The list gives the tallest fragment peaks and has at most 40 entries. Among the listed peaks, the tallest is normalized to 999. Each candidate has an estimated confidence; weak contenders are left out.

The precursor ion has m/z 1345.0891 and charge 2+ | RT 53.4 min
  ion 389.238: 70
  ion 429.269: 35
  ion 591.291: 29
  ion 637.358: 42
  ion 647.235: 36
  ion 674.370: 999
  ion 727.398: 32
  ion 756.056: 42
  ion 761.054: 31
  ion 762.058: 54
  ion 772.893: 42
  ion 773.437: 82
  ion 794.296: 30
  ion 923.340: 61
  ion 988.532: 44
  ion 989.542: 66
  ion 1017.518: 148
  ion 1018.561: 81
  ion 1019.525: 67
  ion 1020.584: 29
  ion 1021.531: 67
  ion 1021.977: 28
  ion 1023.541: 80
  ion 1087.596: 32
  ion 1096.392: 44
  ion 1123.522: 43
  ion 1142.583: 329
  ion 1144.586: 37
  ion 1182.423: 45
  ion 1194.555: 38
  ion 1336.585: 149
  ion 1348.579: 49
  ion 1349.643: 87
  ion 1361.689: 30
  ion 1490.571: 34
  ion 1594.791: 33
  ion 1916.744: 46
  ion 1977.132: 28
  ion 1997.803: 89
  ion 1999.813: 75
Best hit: (+26)-VC(cam)NSC(cam)FEGDSFGTDVNTVPSTIEK
Est. probability: 0.40
Neutral mass: 2688.164 Da
Matched peaks:
389.238 y3
647.235 b5
674.370 y6
773.437 y7
794.296 b6
923.340 b7
988.532 y9
1021.977 y19++
1087.596 y10
1182.423 b10
1336.585 p-NH3++
1594.791 y15
1916.744 b17
1997.803 b18-H2O

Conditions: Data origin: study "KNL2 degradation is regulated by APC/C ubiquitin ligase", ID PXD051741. Organism(s): Arabidopsis thaliana. The study asks how the kinetochore protein KNL2 is degraded in Arabidopsis and tests the role of the APC/C ubiquitin ligase. Tagged KNL2 was affinity-purified from Arabidopsis suspension cells, and the co-purified proteins were identified by gel-based LC-MS/MS to find interaction partners, including ubiquitin-pathway proteins. Sample details: extract: IgG bead affinity purification, in-gel tryptic digest. Proteolysis was carried out with trypsin. For these measurements the instrument was maXis.